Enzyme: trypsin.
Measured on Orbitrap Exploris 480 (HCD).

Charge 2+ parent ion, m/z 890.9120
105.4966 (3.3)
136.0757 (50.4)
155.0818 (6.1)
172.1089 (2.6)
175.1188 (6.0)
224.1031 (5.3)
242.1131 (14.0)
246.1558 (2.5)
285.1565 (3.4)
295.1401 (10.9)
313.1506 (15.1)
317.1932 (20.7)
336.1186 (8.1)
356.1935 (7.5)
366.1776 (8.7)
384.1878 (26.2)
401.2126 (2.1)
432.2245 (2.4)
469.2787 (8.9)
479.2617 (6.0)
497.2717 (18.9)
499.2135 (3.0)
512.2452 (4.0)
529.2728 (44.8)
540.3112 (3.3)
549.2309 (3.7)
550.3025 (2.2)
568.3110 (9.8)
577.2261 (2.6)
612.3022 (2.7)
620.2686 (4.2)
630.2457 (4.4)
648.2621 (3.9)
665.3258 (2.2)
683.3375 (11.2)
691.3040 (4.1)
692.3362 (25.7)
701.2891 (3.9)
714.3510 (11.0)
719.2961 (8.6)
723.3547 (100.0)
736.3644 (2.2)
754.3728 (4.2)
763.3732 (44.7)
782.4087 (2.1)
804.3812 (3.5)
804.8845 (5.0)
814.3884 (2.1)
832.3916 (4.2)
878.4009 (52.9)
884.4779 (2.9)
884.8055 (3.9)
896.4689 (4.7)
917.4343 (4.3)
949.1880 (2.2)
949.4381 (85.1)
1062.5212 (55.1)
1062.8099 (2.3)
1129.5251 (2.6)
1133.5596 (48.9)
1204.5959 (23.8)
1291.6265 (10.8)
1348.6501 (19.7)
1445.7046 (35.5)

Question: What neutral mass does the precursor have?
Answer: Result 1779.809 Da; calc: (m/z − 1.00728) × 2.

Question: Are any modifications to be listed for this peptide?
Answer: Negative.

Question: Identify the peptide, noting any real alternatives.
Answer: DGYPGSAALADAYPDAAR
Certainty: almost certain, 99%

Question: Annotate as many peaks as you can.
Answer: 136.08 = Y immonium, 155.08 = internal PG, 175.12 = y1, 224.10 = internal PGS-H2O, 242.11 = internal PGS, 246.16 = y2, 313.15 = internal PGSA, 317.19 = y3, 336.12 = b3, 384.19 = internal PGSAA, 432.22 = y4, 497.27 = internal PGSAAL, 512.25 = y5-NH3, 529.27 = y5, 549.23 = a6, 577.23 = b6, 620.27 = a7, 630.25 = b7-H2O, 648.26 = b7, 691.30 = a8, 692.34 = y6, 701.29 = b8-H2O, 714.35 = y15-H2O^2+, 719.30 = b8, 723.35 = y15^2+, 763.37 = y7, 804.88 = y16^2+, 832.39 = b9, 878.40 = y8, 949.44 = y9, 1062.52 = y10, 1133.56 = y11, 1204.60 = y12, 1291.63 = y13, 1348.65 = y14, 1445.70 = y15

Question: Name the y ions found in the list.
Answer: y1, y2, y3, y4, y5, y6, y7, y8, y9, y10, y11, y12, y13, y14, y15 and y16.

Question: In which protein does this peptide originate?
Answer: Uncharacterized protein (Amuc_1473, B2UL22), residues 186 to 203.

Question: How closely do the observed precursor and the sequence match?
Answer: We calculate m/z 890.9105, so the error is +1.7 ppm.